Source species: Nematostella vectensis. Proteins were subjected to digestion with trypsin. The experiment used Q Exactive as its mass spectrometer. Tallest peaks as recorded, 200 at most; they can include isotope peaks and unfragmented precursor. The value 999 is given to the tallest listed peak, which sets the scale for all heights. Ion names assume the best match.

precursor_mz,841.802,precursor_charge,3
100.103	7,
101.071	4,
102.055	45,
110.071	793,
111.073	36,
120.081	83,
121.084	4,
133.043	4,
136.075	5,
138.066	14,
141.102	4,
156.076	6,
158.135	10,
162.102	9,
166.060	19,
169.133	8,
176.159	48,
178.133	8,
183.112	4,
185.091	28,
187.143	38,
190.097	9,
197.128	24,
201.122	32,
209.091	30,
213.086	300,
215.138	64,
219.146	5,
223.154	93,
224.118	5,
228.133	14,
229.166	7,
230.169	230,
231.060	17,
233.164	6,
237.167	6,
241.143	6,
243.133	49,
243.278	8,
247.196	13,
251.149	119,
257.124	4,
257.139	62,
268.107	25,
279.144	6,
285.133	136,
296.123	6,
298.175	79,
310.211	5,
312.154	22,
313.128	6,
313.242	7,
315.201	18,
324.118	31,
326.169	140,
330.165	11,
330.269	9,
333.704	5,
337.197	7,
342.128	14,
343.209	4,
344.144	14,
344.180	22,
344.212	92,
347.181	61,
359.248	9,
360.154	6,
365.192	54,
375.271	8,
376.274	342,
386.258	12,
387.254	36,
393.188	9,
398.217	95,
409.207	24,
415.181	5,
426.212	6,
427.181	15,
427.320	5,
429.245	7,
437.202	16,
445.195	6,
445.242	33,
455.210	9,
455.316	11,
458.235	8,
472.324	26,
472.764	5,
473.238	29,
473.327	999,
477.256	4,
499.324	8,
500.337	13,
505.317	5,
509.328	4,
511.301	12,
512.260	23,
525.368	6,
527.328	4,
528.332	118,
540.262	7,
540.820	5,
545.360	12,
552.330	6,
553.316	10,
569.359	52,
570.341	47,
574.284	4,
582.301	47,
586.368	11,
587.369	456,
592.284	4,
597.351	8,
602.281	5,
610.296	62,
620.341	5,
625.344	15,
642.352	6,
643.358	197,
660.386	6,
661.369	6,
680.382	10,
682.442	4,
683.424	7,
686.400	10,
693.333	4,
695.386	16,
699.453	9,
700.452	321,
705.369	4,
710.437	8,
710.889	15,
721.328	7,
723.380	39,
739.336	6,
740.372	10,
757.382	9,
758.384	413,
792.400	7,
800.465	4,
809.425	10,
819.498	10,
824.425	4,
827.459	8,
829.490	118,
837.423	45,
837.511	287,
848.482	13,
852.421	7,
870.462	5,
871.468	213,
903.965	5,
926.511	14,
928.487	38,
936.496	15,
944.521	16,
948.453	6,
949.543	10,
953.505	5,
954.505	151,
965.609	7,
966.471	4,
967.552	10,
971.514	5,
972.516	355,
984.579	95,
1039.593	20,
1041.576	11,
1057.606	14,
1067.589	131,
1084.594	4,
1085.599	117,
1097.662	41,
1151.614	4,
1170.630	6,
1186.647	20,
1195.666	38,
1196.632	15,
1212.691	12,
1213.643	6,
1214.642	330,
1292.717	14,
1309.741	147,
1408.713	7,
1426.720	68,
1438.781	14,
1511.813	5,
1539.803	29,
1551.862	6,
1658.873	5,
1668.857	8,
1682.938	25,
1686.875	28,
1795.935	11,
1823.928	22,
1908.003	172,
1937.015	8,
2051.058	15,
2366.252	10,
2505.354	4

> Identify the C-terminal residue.
K (lysine).

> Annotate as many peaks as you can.
y1 376.27
y2 473.33
y2^2+ 237.17
y3 587.37
y4 700.45
y5 837.51
y6 984.58
y7 1097.66
y8 1212.69
y9 1309.74
y10 1438.78
y11 1551.86
b1 344.21
b3 528.33
b4 643.36
b5 758.38
b6 871.47
b7 972.52
b8 1085.60
b9 1214.64
b11 1426.72
b12 1539.80
b13 1686.88
b14 1823.93
b15 1937.02
b16 2051.06
y1-NH3 359.25
y2-H2O 455.32
y3-H2O 569.36
y3-NH3 570.34
y4-H2O 682.44
y4-NH3 683.42
y6-NH3 967.55
y7-NH3^2+ 540.82
y8-NH3 1195.67
y9-NH3 1292.72
y10-H2O^2+ 710.89
b3-NH3 511.30
b4-H2O 625.34
b5-H2O 740.37
b7-H2O 954.51
b8-H2O 1067.59
b9-H2O 1196.63
b11-H2O 1408.71
b13-H2O 1668.86
a2 387.25
a3 500.34
a7 944.52
a8 1057.61
a9 1186.65
a12 1511.81
a13 1658.87
a14 1795.94
PD-CO internal 185.09
LT-CO internal 187.14
LT-H2O internal 197.13
PD internal 213.09
LT internal 215.14
HL-CO internal 223.15
LN internal 228.13
DD internal 231.06
LE internal 243.13
HL internal 251.15
FH-CO internal 257.14
FH internal 285.13
DLT-H2O internal 312.15
EPD-H2O internal 324.12
PDI internal 326.17
DLT internal 330.17
EPD internal 342.13
LDD internal 344.14
TLE internal 344.18
HLN internal 365.19
IFH internal 398.22
ALDD internal 415.18
LEPD internal 455.21
PDIF internal 473.24
FHLN internal 512.26
PDIFH internal 610.30
PDIFHL internal 723.38
E immonium 102.06
H immonium 110.07
F immonium 120.08
tag ion 230.17
H immonium iso1 111.07
F immonium iso1 121.08

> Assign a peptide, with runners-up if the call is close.
(tmt)-NALDDLTLEPDIFHLNPK(tmt) (0.99)